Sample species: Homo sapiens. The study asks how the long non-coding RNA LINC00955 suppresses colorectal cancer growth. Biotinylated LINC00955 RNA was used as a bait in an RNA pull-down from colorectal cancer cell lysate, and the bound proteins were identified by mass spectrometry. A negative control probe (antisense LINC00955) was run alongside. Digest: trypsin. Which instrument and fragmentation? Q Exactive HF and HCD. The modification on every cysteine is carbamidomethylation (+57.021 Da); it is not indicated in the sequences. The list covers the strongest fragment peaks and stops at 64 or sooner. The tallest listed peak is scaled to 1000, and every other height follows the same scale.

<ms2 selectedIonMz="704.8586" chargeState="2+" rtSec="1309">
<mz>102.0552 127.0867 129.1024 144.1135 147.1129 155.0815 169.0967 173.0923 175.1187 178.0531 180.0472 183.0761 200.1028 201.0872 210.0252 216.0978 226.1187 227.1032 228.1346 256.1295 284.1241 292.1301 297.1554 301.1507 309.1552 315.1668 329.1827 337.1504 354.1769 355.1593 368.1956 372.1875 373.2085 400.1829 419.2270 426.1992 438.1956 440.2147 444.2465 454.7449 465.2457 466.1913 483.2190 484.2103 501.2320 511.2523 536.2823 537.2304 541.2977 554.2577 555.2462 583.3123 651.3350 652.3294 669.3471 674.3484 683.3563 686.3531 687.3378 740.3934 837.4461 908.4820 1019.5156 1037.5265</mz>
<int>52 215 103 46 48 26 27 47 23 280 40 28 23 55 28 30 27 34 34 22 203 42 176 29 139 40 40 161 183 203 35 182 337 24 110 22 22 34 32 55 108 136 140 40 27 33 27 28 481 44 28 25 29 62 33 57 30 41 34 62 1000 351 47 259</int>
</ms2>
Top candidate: EAK(+43.01)EAPAQPAPEK (highly likely)
Modifications: carbamylation on K3
Source protein: Splicing factor 3A subunit 2 (SF3A2, Q15428)
Residues: 89-101
Matched peaks: {"y8": 837.4461, "y5": 541.2977, "y9": 908.4820, "y3": 373.2085, "y10": 1037.5265, "b3-NH3": 355.1593, "b3-H2O": 354.1769, "b3": 372.1875, "int(PAQ)": 297.1554, "b4-H2O": 483.2190, "y8(2+)": 419.2270, "int(PAQPA)": 465.2457, "y1-H2O": 129.1024, "y7": 740.3934, "y6-NH3": 652.3294, "y9(2+)": 454.7449, "b2": 201.0872, "a1": 102.0552, "y1": 147.1129, "y10-H2O": 1019.5156, "a2": 173.0923, "b5-H2O": 554.2577, "int(APAQ)": 368.1956, "int(PE)": 227.1032, "y4": 444.2465, "int(K(+43.01)E)": 301.1507, "b5-NH3": 555.2462, "b2-H2O": 183.0761, "int(QP)": 226.1187, "b4": 501.2320, "int(AP)": 169.0967, "int(AQ)": 200.1028, "b8-NH3(2+)": 426.1992}